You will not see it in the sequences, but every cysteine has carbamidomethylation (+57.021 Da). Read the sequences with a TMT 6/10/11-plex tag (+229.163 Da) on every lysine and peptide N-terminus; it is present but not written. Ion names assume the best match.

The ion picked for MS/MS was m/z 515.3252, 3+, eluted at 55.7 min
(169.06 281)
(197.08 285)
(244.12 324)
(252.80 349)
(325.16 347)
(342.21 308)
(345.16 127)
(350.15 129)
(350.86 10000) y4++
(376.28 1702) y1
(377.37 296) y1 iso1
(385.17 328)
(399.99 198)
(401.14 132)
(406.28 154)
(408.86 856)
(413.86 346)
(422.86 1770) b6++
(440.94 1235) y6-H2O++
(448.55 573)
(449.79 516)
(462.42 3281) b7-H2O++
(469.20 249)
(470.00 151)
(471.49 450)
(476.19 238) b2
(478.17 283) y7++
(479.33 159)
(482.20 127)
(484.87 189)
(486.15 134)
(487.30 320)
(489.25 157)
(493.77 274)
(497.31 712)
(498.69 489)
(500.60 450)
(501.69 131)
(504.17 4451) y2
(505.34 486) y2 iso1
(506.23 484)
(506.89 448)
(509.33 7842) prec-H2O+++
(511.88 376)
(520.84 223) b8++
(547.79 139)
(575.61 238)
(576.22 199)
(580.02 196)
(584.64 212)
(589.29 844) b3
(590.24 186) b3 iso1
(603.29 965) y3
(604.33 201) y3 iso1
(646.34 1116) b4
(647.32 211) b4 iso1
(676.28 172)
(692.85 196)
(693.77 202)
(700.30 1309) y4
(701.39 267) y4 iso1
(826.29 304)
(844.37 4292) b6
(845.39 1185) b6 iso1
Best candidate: FVLGPTPVQK (99%)
Modified residues: only the fixed ones; Chemical formula: C68[13C]8H124N14[15N]2O17; Monoisotopic mass: 1542.9539 Da; Share of listed intensity explained: 77%; Order taken from the database: F1-V2, P5-T6

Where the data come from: Source organism: Homo sapiens. The proteins had been digested by trypsin. Fragmentation = CID. Fragment masses are of low resolution, good to about 0.5 m/z.